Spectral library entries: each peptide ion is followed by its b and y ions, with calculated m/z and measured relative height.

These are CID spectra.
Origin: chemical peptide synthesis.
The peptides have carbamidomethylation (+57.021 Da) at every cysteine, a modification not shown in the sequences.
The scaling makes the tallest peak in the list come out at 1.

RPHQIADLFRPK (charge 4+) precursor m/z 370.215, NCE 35
127.584/0.01 = b2(2+)|131.078/0.01 = b3(3+)|147.113/0.01 = y1|183.117/0.01 = y4(3+)|196.114/0.01 = b3(2+)|
200.637/0.01 = y3(2+)|211.459/0.01 = b5(3+)|220.811/0.01 = y5(3+)|235.138/0.01 = b6(3+)|244.166/0.01 = y2|
254.161/0.33 = b2|259.154/0.01 = y6(3+)|260.143/0.01 = b4(2+)|273.480/0.01 = b7(3+)|274.171/0.01 = y4(2+)|
282.833/0.01 = y7(3+)|311.175/0.01 = b8(3+)|316.685/0.01 = b5(2+)|320.527/0.01 = y8(3+)|330.713/0.07 = y5(2+)|
352.204/0.01 = b6(2+)|363.213/0.01 = y9(3+)|388.227/0.01 = y6(2+)|391.220/0.02 = b3|400.267/0.01 = y3|
408.900/1.00 = y10(3+)|412.232/0.01 = b10(3+)|423.745/0.02 = y7(2+)|441.251/0.01 = y11(3+)|444.583/0.01 = b11(3+)|
466.259/0.01 = b8(2+)|480.287/0.03 = y8(2+)|519.279/0.01 = b4|539.793/0.01 = b9(2+)|544.317/0.03 = y9(2+)|
547.335/0.03 = y4|612.846/0.01 = y10(2+)|617.844/0.01 = b10(2+)|632.363/0.01 = b5|660.419/0.01 = y5|
661.372/0.01 = y11(2+)|775.446/0.01 = y6|818.427/0.01 = b7|846.483/0.01 = y7|959.567/0.01 = y8

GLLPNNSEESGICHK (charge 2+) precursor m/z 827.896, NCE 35
284.172/0.01 = y2|284.197/0.01 = b3|381.250/0.01 = b4|444.202/0.03 = y3|480.216/0.01 = y8(2+)|
495.293/0.01 = b5|557.286/0.01 = y4|580.754/0.01 = y10(2+)|609.336/0.01 = b6|614.308/0.02 = y5|
637.775/0.01 = y11(2+)|686.302/1.00 = y12(2+)|696.367/0.01 = b7|701.340/0.04 = y6|742.844/0.19 = y13(2+)|
754.844/0.01 = b14(2+)|799.386/0.01 = y14(2+)|830.383/0.01 = y7|954.453/0.01 = b9|959.425/0.02 = y8|
1041.485/0.01 = b10|1046.457/0.03 = y9|1098.506/0.01 = b11|1160.500/0.02 = y10|1211.590/0.02 = b12|
1274.543/0.01 = y11|1371.596/0.11 = y12|1371.621/0.11 = b13|1484.680/0.01 = y13|1508.680/0.01 = b14

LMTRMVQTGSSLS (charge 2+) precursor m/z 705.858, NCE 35
219.134/0.03 = y2|245.132/0.02 = b2|306.166/0.05 = y3|346.180/0.02 = b3|393.198/0.04 = y4|
430.728/0.01 = b7(2+)|450.219/0.09 = y5|481.252/0.02 = b8(2+)|502.281/0.09 = b4|509.762/0.17 = b9(2+)|
533.271/0.09 = y10(2+)|551.267/0.50 = y6|553.278/0.17 = b10(2+)|583.795/0.08 = y11(2+)|596.794/0.30 = b11(2+)|
633.321/0.12 = b5|649.316/0.12 = y12(2+)|653.336/0.65 = b12(2+)|679.326/0.59 = y7|732.390/0.70 = b6|
778.394/0.06 = y8|860.448/1.00 = b7|909.435/0.03 = y9|961.496/0.45 = b8|1018.517/0.16 = b9|
1065.536/0.02 = y10|1105.549/0.39 = b10|1166.583/0.09 = y11|1192.581/0.26 = b11|1297.624/0.01 = y12|
1305.665/0.01 = b12

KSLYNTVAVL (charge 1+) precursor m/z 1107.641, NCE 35
329.218/0.01 = b3|401.276/0.01 = y4|492.282/0.02 = b4|502.324/0.01 = y5|606.325/0.02 = b5|
616.366/0.01 = y6|707.372/0.04 = b6|779.430/0.01 = y7|806.441/0.27 = b7|877.478/0.26 = b8|
892.514/0.01 = y8|976.546/1.00 = b9|979.546/0.01 = y9

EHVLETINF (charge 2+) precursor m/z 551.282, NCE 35
166.086/0.27 = y1|240.134/0.01 = b4(2+)|267.109/0.05 = b2|280.129/0.77 = y2|355.179/0.01 = b6(2+)|
366.177/0.06 = b3|393.213/0.13 = y3|411.721/0.11 = b7(2+)|468.743/0.95 = b8(2+)|479.261/0.15 = b4|
494.261/0.36 = y4|608.304/0.42 = b5|623.304/0.10 = y5|709.352/0.29 = b6|736.388/0.04 = y6|
822.436/1.00 = b7|835.456/0.04 = y7|936.479/0.81 = b8|972.515/0.02 = y8

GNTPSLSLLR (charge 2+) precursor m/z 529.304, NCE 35
172.072/0.05 = b2|175.119/0.05 = y1|273.119/0.30 = b3|288.203/0.06 = y2|301.205/0.01 = y5(2+)|
393.248/0.22 = y7(2+)|401.287/0.06 = y3|443.771/0.36 = y8(2+)|457.204/0.01 = b5|488.319/0.16 = y4|
570.288/0.05 = b6|601.403/0.02 = y5|657.320/0.04 = b7|688.435/0.05 = y6|770.404/0.01 = b8|
785.488/1.00 = y7|883.488/0.06 = b9|886.536/0.08 = y8

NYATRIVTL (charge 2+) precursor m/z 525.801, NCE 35
233.150/0.62 = y2|278.114/0.31 = b2|301.205/0.01 = y5(2+)|332.218/0.07 = y3|349.151/0.15 = b3|
351.729/0.01 = y6(2+)|360.195/0.01 = b6(2+)|387.248/0.01 = y7(2+)|409.730/0.07 = b7(2+)|445.302/0.05 = y4|
450.198/0.05 = b4|460.253/0.44 = b8(2+)|468.779/0.05 = y8(2+)|601.403/0.08 = y5|606.299/0.07 = b5|
702.451/0.27 = y6|719.383/0.16 = b6|773.488/0.73 = y7|818.452/1.00 = b7|919.500/0.10 = b8|
936.551/0.01 = y8

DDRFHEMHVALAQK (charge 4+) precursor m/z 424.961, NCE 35
138.089/0.01 = y2(2+)|147.113/0.12 = y1|194.085/0.01 = b3(2+)|224.435/0.01 = b5(3+)|230.150/0.04 = y4(2+)|
231.061/0.04 = b2|256.157/0.01 = y7(3+)|265.668/0.03 = y5(2+)|275.171/0.05 = y2|311.129/0.04 = b7(3+)|
315.203/0.13 = y6(2+)|336.148/0.08 = b5(2+)|346.208/0.22 = y3|356.815/0.23 = b8(3+)|383.732/0.11 = y7(2+)|
387.162/0.14 = b3|388.538/0.13 = y10(3+)|389.838/0.38 = b9(3+)|400.670/0.14 = b6(2+)|413.517/0.91 = b10(3+)|
437.561/0.03 = y11(3+)|449.252/0.09 = y8(2+)|451.212/0.09 = b11(3+)|459.293/0.63 = y4|466.190/0.09 = b7(2+)|
474.891/0.12 = b12(3+)|489.594/0.15 = y12(3+)|513.774/0.19 = y9(2+)|517.577/0.11 = b13(3+)|530.330/0.56 = y5|
534.719/1.00 = b8(2+)|582.303/0.03 = y10(2+)|584.254/0.27 = b9(2+)|619.772/0.22 = b10(2+)|629.398/0.07 = y6|
671.290/0.03 = b5|676.314/0.19 = b11(2+)|711.833/0.10 = b12(2+)|733.888/0.01 = y12(2+)|766.457/0.01 = y7|
791.401/0.01 = y13(2+)|800.332/0.02 = b6|897.497/0.01 = y8|931.373/0.07 = b7|1026.540/0.01 = y9

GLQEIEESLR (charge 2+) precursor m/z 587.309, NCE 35
171.113/0.01 = b2|175.119/0.03 = y1|288.203/0.14 = y2|299.171/0.11 = b3|317.164/0.01 = y5(2+)|
373.706/0.03 = y6(2+)|375.235/0.27 = y3|428.214/0.22 = b4|438.227/0.01 = y7(2+)|502.256/0.92 = y8(2+)|
504.278/0.36 = y4|541.298/0.52 = b5|558.798/0.01 = y9(2+)|633.320/1.00 = y5|670.341/0.24 = b6|
746.404/0.44 = y6|799.383/0.21 = b7|875.447/0.56 = y7|886.415/0.13 = b8|999.499/0.08 = b9|
1003.505/0.10 = y8

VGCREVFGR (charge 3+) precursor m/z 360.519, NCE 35
116.574/0.01 = y2(2+)|190.108/0.01 = y3(2+)|304.164/0.01 = y5(2+)|317.128/0.03 = b3|379.209/0.78 = y3|
382.214/0.06 = y6(2+)|424.708/0.03 = b7(2+)|453.219/0.03 = b8(2+)|478.277/0.07 = y4|490.740/1.00 = y8(2+)|
602.271/0.09 = b5|607.320/0.01 = y5|701.340/0.03 = b6|763.421/0.01 = y6|905.430/0.01 = b8

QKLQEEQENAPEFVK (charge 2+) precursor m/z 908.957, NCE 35
370.245/0.08 = b3|393.250/0.16 = y3|402.716/0.01 = y7(2+)|442.727/0.01 = b7(2+)|498.303/0.04 = b4|
522.292/0.04 = y4|531.267/0.03 = y9(2+)|564.270/0.02 = b9(2+)|619.345/1.00 = y5|627.346/0.08 = b5|
648.315/0.04 = b11(2+)|660.309/0.05 = y11(2+)|690.382/0.34 = y6|712.836/0.03 = b12(2+)|724.339/0.03 = y12(2+)|
756.389/0.05 = b6|780.881/0.05 = y13(2+)|786.370/0.06 = b13(2+)|804.425/0.39 = y7|835.905/0.11 = b14(2+)|
844.928/0.21 = y14(2+)|884.447/0.07 = b7|933.468/0.21 = y8|1013.490/0.06 = b8|1061.526/0.29 = y9|
1127.533/0.05 = b9|1190.569/0.33 = y10|1198.570/0.20 = b10|1295.623/0.01 = b11|1319.611/0.27 = y11|
1424.665/0.04 = b12|1447.670/0.19 = y12|1560.754/0.19 = y13|1571.734/0.03 = b13|1670.802/0.03 = b14

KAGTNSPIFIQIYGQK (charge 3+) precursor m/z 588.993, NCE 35
200.139/0.02 = b2|248.132/0.02 = y4(2+)|257.161/0.03 = b3|275.171/0.04 = y2|280.145/0.03 = b6(2+)|
304.674/0.06 = y5(2+)|328.672/0.07 = b7(2+)|332.193/0.56 = y3|358.208/0.04 = b4|368.703/0.13 = y6(2+)|
385.214/0.14 = b8(2+)|425.245/0.26 = y7(2+)|458.748/0.26 = b9(2+)|472.251/0.12 = b5|495.256/0.66 = y4|
498.779/0.56 = y8(2+)|515.290/0.48 = b10(2+)|555.321/0.10 = y9(2+)|559.283/0.31 = b6|579.319/1.00 = b11(2+)|
603.848/0.09 = y10(2+)|608.340/0.60 = y5|635.861/0.83 = b12(2+)|647.364/0.06 = y11(2+)|656.336/0.05 = b7|
704.385/0.14 = y12(2+)|717.393/0.97 = b13(2+)|736.399/0.68 = y6|745.904/0.18 = b14(2+)|754.909/0.12 = y13(2+)|
769.420/0.83 = b8|783.420/0.90 = y14(2+)|809.933/0.38 = b15(2+)|849.483/0.19 = y7|916.489/0.35 = b9|
996.551/0.19 = y8|1029.573/0.16 = b10|1109.635/0.01 = y9|1157.631/0.02 = b11|1206.688/0.01 = y10|
1490.800/0.01 = b14

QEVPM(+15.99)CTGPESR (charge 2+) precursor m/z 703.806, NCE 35
258.108/0.05 = b2|262.151/0.03 = y2|357.177/0.14 = b3|391.194/0.01 = y3|454.230/0.01 = b4|
477.194/0.01 = y8(2+)|488.246/0.04 = y4|525.721/1.00 = y9(2+)|545.268/0.11 = y5|575.255/0.11 = y10(2+)|
601.265/0.01 = b5|639.776/0.01 = y11(2+)|646.315/0.04 = y6|761.296/0.01 = b6|806.346/0.06 = y7|
862.343/0.02 = b7|919.365/0.01 = b8|953.382/0.01 = y8|1016.418/0.01 = b9|1050.434/0.46 = y9|
1145.460/0.01 = b10|1149.503/0.05 = y10|1232.492/0.01 = b11|1278.545/0.01 = y11

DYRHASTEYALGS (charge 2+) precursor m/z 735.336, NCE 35
276.155/0.01 = y3|279.098/0.01 = b2|347.193/0.01 = y4|365.667/0.01 = b6(2+)|416.191/0.01 = b7(2+)|
435.199/0.02 = b3|480.712/0.04 = b8(2+)|510.256/0.02 = y5|518.241/0.01 = y10(2+)|562.244/0.22 = b9(2+)|
572.258/0.02 = b4|597.762/1.00 = b10(2+)|639.298/0.02 = y6|643.295/0.05 = b5|654.304/0.67 = b11(2+)|
677.823/0.04 = y12(2+)|682.815/0.43 = b12(2+)|730.327/0.01 = b6|740.346/0.01 = y7|827.378/0.01 = y8|
831.374/0.02 = b7|898.415/0.01 = y9|960.417/0.07 = b8|1035.474/0.01 = y10|1123.480/0.06 = b9|
1191.575/0.01 = y11|1194.517/0.09 = b10|1307.601/0.01 = b11|1364.623/0.01 = b12